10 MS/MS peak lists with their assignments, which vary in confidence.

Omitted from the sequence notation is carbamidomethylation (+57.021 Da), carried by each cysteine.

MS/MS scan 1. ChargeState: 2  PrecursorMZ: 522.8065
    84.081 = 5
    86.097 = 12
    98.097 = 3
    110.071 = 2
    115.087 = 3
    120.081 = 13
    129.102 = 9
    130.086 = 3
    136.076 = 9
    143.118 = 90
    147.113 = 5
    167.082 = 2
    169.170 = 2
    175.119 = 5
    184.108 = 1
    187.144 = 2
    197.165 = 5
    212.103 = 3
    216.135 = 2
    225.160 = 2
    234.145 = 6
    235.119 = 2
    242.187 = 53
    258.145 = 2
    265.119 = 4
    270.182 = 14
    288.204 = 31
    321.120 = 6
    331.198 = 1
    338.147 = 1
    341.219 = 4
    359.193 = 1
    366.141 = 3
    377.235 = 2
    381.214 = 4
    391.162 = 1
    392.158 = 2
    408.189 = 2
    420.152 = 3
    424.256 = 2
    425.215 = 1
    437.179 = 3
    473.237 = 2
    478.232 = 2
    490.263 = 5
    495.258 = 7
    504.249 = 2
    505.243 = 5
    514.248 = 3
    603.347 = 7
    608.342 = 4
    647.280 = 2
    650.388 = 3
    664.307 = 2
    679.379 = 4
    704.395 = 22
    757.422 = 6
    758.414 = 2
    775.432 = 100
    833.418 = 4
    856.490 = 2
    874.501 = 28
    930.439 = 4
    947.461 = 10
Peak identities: no assignments
Top hit: not identified

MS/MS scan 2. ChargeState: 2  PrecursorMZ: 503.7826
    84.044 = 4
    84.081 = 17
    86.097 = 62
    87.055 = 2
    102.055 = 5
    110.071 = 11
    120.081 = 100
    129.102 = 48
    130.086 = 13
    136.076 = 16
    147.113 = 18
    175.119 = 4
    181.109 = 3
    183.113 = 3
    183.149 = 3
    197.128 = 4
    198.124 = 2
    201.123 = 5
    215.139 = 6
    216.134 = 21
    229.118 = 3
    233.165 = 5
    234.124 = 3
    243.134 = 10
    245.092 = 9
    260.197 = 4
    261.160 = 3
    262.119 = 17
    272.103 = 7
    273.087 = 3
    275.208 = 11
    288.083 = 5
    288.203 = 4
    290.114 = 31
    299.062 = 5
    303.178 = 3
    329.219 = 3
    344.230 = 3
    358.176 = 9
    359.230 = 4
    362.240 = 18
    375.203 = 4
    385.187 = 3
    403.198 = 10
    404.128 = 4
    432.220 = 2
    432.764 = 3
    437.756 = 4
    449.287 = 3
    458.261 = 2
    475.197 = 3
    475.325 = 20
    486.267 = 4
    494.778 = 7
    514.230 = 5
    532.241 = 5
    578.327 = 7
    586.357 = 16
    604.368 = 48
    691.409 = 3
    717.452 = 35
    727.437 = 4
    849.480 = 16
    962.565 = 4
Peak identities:
- E-H2O immonium, 84.044
- K-NH3 immonium, 84.081
- L/I immonium, 86.097
- E immonium, 102.055
- y1-H2O+, 129.102
- y1-NH3+, 130.086
- y1+, 147.113
- b2-H2O+, 183.113
- b2+, 201.123
- y2+, 260.197
- SKL internal, 329.219
- a3+, 375.203
- b3-H2O+, 385.187
- b3+, 403.198
- ESKL internal, 458.261
- y4+, 475.325
- p-H2O++, 494.778
- b4-H2O+, 514.230
- b4+, 532.241
- y5-H2O+, 586.357
- y5+, 604.368
Top hit: VTW(+15.99)ESKLK (firm)
Precursor error: +1.1 ppm

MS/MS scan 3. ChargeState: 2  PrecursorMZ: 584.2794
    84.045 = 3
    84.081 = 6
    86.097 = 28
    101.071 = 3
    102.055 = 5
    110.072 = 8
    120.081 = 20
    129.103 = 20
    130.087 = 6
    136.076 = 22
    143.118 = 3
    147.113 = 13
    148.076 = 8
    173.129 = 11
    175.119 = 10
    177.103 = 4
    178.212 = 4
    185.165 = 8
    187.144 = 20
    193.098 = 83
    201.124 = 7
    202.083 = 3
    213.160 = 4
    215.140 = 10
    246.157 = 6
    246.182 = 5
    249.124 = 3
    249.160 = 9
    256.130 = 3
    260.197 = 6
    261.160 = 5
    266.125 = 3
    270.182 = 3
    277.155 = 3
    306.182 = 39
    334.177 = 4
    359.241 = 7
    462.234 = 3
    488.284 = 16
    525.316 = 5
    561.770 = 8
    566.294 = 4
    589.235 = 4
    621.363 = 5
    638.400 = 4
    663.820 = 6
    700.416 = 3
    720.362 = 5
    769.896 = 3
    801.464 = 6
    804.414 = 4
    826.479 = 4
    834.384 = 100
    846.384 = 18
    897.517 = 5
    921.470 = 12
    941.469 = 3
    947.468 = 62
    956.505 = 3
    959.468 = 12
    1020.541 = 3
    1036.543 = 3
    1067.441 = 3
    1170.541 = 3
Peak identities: no assignments
Top hit: unknown

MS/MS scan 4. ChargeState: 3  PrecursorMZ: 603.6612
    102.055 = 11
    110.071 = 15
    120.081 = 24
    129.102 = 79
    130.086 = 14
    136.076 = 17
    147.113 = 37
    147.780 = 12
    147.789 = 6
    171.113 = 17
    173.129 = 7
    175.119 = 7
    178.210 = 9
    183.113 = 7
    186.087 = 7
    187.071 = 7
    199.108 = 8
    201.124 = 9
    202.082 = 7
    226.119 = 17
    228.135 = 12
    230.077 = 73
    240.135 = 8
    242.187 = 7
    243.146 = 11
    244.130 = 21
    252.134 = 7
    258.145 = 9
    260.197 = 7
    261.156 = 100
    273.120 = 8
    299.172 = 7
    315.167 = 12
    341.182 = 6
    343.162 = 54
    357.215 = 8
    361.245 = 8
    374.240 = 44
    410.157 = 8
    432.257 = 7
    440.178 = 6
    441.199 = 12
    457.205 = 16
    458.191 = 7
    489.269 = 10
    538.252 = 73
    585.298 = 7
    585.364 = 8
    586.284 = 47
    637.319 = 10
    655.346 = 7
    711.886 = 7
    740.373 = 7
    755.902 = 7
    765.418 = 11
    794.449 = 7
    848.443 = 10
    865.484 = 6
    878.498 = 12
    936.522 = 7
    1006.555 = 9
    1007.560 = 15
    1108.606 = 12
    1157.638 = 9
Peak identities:
- E immonium, 102.055
- F immonium, 120.081
- y1-H2O+, 129.102
- y1-NH3+, 130.086
- Y immonium, 136.076
- y1+, 147.113
- y2-H2O+, 243.146
- y2-NH3+, 244.130
- y2+, 261.156
- N(+0.98)LN internal, 343.162
- y3-NH3+, 357.215
- y3+, 374.240
- y4+, 489.269
- y6+, 765.418
- y7+, 878.498
Top hit: (+42.01)-FKNKNQELYIN(+0.98)LNK (good)
Precursor error: +8.2 ppm

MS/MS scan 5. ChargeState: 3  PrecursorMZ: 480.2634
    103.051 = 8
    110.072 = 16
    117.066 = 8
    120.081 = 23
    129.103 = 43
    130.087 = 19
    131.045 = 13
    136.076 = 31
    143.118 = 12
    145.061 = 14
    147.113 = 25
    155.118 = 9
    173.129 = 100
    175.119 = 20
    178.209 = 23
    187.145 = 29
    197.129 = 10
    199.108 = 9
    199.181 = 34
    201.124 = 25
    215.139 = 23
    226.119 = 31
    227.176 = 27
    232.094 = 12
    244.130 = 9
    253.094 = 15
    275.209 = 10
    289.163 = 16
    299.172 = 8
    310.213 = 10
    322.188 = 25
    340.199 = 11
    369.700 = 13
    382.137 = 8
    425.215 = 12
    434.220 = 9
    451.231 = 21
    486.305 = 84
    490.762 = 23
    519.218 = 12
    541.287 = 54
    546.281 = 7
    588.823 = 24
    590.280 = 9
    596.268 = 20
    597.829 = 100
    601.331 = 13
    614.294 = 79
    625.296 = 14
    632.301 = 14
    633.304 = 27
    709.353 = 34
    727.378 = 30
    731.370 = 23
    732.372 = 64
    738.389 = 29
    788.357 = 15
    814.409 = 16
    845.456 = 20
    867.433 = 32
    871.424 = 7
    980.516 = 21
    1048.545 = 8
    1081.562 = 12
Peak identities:
- H immonium, 110.072
- y1-H2O+, 129.103
- y1-NH3+, 130.087
- y1+, 147.113
- a2+, 215.139
- y2+, 275.209
- PNK internal, 340.199
- y6++, 369.700
- EHD internal, 382.137
- y7-H2O++, 425.215
- y7++, 434.220
- y4+, 486.305
- y8++, 490.762
- y9++, 541.287
- y10-H2O++, 588.823
- y10++, 597.829
- y5+, 601.331
- y6+, 738.389
- y7+, 867.433
- y8+, 980.516
- y9+, 1081.562
Top hit: (+42.01)-SILTLEHDPNKK at M+2 (firm)

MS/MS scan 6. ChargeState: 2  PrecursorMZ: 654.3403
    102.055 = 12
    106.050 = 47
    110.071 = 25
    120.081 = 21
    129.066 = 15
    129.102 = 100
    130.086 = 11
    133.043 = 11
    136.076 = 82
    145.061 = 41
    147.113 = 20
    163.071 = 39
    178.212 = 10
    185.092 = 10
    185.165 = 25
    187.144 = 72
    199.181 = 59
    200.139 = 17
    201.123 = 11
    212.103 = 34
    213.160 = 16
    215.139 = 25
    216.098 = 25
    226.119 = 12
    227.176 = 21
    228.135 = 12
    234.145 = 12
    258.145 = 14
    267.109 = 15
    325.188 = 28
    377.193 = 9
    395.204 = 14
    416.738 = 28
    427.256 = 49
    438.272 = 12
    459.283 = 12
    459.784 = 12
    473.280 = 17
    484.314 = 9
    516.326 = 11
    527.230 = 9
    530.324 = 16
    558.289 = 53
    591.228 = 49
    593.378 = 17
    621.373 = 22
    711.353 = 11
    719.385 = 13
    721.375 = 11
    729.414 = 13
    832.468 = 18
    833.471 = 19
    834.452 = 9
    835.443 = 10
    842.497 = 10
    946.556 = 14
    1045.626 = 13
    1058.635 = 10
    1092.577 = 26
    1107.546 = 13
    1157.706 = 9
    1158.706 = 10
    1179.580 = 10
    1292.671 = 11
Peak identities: no assignments
Top hit: no reliable match

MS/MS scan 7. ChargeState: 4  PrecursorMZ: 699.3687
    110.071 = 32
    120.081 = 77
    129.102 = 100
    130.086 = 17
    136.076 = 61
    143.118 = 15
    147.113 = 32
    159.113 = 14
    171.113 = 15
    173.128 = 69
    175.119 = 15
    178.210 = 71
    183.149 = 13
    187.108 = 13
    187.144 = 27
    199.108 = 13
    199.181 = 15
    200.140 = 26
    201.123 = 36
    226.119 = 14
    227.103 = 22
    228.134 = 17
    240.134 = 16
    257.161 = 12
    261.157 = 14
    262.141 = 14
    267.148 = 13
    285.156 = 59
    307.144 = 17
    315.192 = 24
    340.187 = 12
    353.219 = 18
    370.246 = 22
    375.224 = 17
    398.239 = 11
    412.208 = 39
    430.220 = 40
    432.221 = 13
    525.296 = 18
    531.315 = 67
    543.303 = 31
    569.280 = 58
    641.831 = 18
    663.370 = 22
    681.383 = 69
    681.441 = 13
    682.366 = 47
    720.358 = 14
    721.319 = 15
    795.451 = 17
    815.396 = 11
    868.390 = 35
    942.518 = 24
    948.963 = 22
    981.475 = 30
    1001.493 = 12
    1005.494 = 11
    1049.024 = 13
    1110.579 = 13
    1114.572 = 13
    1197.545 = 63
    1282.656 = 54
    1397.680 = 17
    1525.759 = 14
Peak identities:
- H immonium, 110.071
- F immonium, 120.081
- a2+, 143.118
- b2+, 171.113
- y1+, 175.119
- a3+, 257.161
- b3-H2O+, 267.148
- b3+, 285.156
- a4+, 370.246
- b4+, 398.239
- y4+, 432.221
- y5+, 569.280
- y11++, 641.831
- y6+, 682.366
- y7+, 795.451
- y8+, 942.518
- y16++, 948.963
- y18++, 1049.024
- y11+, 1282.656
- y12+, 1397.680
Top hit: LGNIISVSIENKQDPNEFLIHAEGR at M+1 (good)

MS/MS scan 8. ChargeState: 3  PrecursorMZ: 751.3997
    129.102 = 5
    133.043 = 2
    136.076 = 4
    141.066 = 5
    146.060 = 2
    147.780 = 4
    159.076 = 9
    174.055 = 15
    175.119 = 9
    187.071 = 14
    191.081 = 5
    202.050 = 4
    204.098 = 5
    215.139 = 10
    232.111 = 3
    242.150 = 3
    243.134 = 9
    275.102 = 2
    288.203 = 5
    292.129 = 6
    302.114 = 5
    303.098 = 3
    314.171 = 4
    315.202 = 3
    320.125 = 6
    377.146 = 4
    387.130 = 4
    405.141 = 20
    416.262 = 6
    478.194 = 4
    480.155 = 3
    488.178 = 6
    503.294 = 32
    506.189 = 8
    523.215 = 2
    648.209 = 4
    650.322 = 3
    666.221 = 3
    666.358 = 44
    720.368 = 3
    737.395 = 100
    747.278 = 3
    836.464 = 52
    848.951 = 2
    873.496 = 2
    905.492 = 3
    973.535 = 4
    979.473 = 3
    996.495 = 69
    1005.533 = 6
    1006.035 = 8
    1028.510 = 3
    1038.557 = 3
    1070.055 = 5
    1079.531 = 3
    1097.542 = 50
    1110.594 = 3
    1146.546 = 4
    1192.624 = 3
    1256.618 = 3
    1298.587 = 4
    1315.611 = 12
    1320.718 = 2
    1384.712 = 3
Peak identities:
- y1-H2O+, 129.102
- Y immonium, 136.076
- a2+, 215.139
- b2+, 243.134
- b3+, 314.171
- y5+, 650.322
- y14++, 848.951
- y15-CH4SO++, 873.496
- y15++, 905.492
- y17-CH4SO++, 973.535
- y17++, 1005.533
- y17++ iso1, 1006.035
- y8+, 1028.510
- y18++, 1070.055
- y10-CH4SO+, 1192.624
- y10+, 1256.618
- y11-CH4SO+, 1320.718
- y11+, 1384.712
Top hit: IEAELAQIKDISYKNEM(+15.99)LK (firm)
Precursor error: +0.1 ppm

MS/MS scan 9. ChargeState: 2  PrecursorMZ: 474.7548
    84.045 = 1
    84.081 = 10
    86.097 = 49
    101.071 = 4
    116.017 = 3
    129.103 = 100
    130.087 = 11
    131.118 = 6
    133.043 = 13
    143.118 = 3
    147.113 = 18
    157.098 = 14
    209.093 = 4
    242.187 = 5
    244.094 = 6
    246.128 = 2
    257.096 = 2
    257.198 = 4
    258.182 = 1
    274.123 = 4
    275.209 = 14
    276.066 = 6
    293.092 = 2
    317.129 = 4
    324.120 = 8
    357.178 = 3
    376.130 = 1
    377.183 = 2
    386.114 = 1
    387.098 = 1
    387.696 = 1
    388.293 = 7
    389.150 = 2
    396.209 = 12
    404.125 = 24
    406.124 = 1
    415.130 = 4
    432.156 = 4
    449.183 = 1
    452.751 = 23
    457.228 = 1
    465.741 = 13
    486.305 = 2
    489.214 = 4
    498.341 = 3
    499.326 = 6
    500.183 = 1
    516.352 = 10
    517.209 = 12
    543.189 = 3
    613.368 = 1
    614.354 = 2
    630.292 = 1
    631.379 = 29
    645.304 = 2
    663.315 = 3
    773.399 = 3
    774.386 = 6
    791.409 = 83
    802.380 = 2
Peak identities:
- Q-NH3 immonium, 84.045
- K-NH3 immonium, 84.081
- L/I immonium, 86.097
- Q immonium, 101.071
- y1-H2O+, 129.103
- y1-NH3+, 130.087
- C(cam) immonium, 133.043
- y1+, 147.113
- LK internal, 242.187
- DQ internal, 244.094
- y2-H2O+, 257.198
- y2-NH3+, 258.182
- y2+, 275.209
- CD internal, 276.066
- DQL internal, 357.178
- y6-NH3++, 387.696
- y3+, 388.293
- y6++, 396.209
- CDQ internal, 404.125
- y4-H2O+, 498.341
- y4-NH3+, 499.326
- y4+, 516.352
- CDQL internal, 517.209
- y5-H2O+, 613.368
- y5-NH3+, 614.354
- y5+, 631.379
- y6-H2O+, 773.399
- y6-NH3+, 774.386
- y6+, 791.409
Top hit: (+42.01)-ICDQLKK at M+2 (good)

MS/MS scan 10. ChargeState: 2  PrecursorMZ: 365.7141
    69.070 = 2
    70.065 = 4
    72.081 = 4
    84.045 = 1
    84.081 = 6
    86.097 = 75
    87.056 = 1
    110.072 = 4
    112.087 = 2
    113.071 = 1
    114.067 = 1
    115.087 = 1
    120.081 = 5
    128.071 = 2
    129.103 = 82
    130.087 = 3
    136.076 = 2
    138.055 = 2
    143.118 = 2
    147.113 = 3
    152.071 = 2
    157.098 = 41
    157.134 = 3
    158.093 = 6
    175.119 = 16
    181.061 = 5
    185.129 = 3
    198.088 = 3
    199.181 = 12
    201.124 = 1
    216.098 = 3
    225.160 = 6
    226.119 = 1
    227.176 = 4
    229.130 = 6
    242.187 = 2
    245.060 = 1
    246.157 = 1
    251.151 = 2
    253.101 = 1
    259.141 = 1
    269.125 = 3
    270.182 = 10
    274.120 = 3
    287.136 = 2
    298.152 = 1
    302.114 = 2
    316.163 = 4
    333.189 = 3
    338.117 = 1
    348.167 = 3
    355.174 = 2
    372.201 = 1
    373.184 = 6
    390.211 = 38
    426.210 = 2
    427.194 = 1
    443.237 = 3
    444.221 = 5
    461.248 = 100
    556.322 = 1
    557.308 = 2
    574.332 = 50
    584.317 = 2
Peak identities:
- L/I immonium, 86.097
- R-NH3 immonium, 112.087
- IA-CO internal, 157.134
- y1-NH3+, 158.093
- y1+, 175.119
- IA internal, 185.129
- AGS-H2O internal, 198.088
- AGS internal, 216.098
- y2-NH3+, 229.130
- y2+, 246.157
- AGSA internal, 287.136
- y3-NH3+, 316.163
- y3+, 333.189
- y4-H2O+, 372.201
- y4-NH3+, 373.184
- y4+, 390.211
- y5-H2O+, 443.237
- y5-NH3+, 444.221
- y5+, 461.248
- y6-H2O+, 556.322
- y6-NH3+, 557.308
- y6+, 574.332
Top hit: (+42.01)-IIAGSAR at M+1 (good)

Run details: Species sampled: Borreliella burgdorferi. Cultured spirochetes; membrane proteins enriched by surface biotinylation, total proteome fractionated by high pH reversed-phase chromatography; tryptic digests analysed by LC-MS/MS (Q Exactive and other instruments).